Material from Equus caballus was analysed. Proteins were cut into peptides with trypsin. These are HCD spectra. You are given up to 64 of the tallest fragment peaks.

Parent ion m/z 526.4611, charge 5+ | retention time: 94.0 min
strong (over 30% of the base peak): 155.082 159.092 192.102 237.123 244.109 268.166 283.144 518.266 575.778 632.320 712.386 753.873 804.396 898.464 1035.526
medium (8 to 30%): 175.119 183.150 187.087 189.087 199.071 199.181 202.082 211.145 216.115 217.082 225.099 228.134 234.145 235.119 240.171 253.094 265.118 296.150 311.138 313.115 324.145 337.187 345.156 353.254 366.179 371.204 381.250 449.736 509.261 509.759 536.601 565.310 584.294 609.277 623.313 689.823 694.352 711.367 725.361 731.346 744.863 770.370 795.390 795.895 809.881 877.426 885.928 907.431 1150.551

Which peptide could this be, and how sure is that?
{"GPLINSEFYTGWLDHWGQRHSK": "99%"}

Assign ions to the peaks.
234.145,y2
371.204,y3
712.386,y6
898.464,y7
449.736,y7 2+
1035.526,y8
518.266,y8 2+
1150.551,y9
575.778,y9 2+
632.320,y10 2+
725.361,y11 2+
753.873,y12 2+
804.396,y13 2+
536.601,y13 3+
885.928,y14 2+
155.082,b2
268.166,b3
381.250,b4
711.367,b7
509.261,y8-H2O 2+
623.313,y10-H2O 2+
744.863,y12-H2O 2+
795.390,y13-H2O 2+
240.171,a3
353.254,a4
183.150,internal PL-CO
189.087,internal SE-CO
199.071,internal SE-H2O
202.082,internal NS
211.145,internal PL
216.115,internal GW-CO
217.082,internal SE
225.099,internal HS
228.134,internal IN
237.123,internal YT-CO
244.109,internal GW
253.094,internal DH
265.118,internal YT
283.144,internal FY-CO
296.150,internal HW-CO
311.138,internal FY
324.145,internal HW
345.156,internal TGW
366.179,internal LDH
159.092,imm(W)
509.759,y8-H2O 2+ isotope
795.895,y13-H2O 2+ isotope